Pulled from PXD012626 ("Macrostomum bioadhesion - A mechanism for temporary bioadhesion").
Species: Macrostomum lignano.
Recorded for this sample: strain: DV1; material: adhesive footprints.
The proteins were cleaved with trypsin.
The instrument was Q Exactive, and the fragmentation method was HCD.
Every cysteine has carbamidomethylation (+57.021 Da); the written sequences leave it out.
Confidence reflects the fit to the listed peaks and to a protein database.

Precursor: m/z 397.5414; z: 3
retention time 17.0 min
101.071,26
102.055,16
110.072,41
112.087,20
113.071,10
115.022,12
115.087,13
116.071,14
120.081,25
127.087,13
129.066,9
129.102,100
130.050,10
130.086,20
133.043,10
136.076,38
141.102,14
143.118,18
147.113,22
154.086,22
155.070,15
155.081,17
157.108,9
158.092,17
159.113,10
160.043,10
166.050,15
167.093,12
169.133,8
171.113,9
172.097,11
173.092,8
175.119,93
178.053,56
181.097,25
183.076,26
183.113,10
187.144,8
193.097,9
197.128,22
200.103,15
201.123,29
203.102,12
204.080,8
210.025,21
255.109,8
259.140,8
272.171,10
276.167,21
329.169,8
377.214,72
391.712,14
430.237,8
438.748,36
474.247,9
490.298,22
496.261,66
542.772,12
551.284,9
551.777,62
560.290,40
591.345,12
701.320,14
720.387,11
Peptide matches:
* AQDRETLTTR, 99%
PTMs: none | Molecular formula: C47H83N17O19 | Backbone bonds with an ion: 9 of 9 | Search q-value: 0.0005
Matched peaks: y1 (175.119); y2 (276.167); y3 (377.214); y4 (490.298); y5 (591.345); y6 (720.387); y7 2+ (438.748); y8 2+ (496.261); y9 2+ (560.290); b2 (200.103); b6 (701.320); y1-H2O (157.108); y1-NH3 (158.092); y2-NH3 (259.140); y7-NH3 2+ (430.237); y9-H2O 2+ (551.284); y9-NH3 2+ (551.777); b2-NH3 (183.076); Q immonium (101.071); E immonium (102.055); R-NH3 immonium (112.087)